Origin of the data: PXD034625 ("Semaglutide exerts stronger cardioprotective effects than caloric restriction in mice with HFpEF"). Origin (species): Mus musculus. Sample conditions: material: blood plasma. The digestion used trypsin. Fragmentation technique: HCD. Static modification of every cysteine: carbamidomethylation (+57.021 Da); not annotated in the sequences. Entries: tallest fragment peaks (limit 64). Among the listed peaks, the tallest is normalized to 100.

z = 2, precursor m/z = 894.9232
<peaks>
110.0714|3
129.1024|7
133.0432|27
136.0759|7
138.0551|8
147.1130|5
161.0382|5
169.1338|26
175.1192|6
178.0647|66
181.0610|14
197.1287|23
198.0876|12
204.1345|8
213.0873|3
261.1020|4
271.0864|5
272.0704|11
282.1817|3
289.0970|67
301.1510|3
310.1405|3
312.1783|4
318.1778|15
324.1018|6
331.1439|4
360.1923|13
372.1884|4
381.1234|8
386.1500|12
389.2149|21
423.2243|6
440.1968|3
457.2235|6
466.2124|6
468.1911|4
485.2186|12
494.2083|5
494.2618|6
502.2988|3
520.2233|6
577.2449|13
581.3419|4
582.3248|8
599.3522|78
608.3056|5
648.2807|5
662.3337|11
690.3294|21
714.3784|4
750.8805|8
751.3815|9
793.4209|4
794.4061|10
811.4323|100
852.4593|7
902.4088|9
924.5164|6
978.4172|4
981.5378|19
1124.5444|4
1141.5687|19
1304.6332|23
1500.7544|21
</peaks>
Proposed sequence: CQPVYCGIPDPIANGK (0.99)
Monoisotopic mass: 1787.8335 Da
Matched intensity: 82%
Measured neutral mass: 1787.832 Da
Stretches of unproven order: C1-Q2
Assignments:
m/z 147.1130: y1 +K
m/z 204.1345: y2 +G
m/z 318.1778: y3 +N
m/z 389.2149: y4 +A
m/z 502.2988: y5 +I
m/z 599.3522: y6 +P
m/z 714.3784: y7 +D
m/z 811.4323: y8 +P
m/z 924.5164: y9 +I
m/z 981.5378: y10 +G
m/z 1141.5687: y11 +C
m/z 1304.6332: y12 +Y
m/z 1500.7544: y14 +PV
m/z 750.8805: y14++
m/z 289.0970: b2 +CQ
m/z 386.1500: b3 +P
m/z 485.2186: b4 +V
m/z 648.2807: b5 +Y
m/z 978.4172: b8 +CGI
m/z 129.1024: y1-H2O
m/z 301.1510: y3-NH3
m/z 372.1884: y4-NH3
m/z 582.3248: y6-NH3
m/z 793.4209: y8-H2O
m/z 794.4061: y8-NH3
m/z 1124.5444: y11-NH3
m/z 271.0864: b2-H2O
m/z 272.0704: b2-NH3
m/z 468.1911: b4-NH3
m/z 133.0432: a1
m/z 261.1020: a2
m/z 457.2235: a4
m/z 169.1338: internal PV-CO
m/z 197.1287: internal PV
m/z 213.0873: internal PD
m/z 282.1817: internal PIA
m/z 310.1405: internal PDP
m/z 324.1018: internal YC
m/z 331.1439: internal CGI
m/z 360.1923: internal PVY
m/z 381.1234: internal YCG
m/z 423.2243: internal IPDP
m/z 494.2083: internal YCGI
m/z 494.2618: internal PDPIA
m/z 520.2233: internal PVYC
m/z 577.2449: internal PVYCG
m/z 608.3056: internal PDPIAN
m/z 690.3294: internal PVYCGI
m/z 136.0759: Y immonium
m/z 751.3815: y14++ iso1